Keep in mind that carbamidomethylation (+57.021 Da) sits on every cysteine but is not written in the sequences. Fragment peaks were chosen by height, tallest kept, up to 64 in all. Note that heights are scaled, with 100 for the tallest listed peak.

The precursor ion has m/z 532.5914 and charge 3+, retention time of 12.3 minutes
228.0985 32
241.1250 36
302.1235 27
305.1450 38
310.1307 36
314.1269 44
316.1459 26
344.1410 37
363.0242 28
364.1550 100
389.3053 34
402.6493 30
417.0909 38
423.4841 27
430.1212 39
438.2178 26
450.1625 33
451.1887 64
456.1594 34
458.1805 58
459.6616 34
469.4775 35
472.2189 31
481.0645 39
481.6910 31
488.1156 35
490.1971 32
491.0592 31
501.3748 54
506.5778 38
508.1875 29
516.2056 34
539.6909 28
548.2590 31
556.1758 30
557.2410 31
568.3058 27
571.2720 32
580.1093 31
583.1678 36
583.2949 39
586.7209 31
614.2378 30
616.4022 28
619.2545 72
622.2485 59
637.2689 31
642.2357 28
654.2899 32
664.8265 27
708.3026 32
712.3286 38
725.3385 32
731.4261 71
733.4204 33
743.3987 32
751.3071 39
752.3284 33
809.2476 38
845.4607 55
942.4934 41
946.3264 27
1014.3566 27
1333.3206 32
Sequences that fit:
#1 HPESWNNDDILKK: confident
Modifications: none
Molecular formula: C70H106N20O23
Theoretical neutral mass: 1594.7740 Da
Explained intensity: 30%
Cleavages seen: 8 of 12
Residues the ladder does not order: H1-E3, I10-K12
Assignments:
mz,ion
501.37,y4
616.40,y5
731.43,y6
845.46,y7
364.16,b3
451.19,b4
637.27,b5
751.31,b6
725.34,b12 2+
942.49,y8-NH3
619.25,b5-H2O
310.13,b5-H2O 2+
481.69,b8-H2O 2+
539.69,b9-NH3 2+
344.14,int. DDI

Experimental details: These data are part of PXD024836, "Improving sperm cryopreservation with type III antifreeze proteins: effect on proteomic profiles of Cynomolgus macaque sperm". The sample: organism: Macaca fascicularis; material: sperm. Proteins were proteolysed with trypsin. Instrument | timsTOF Pro.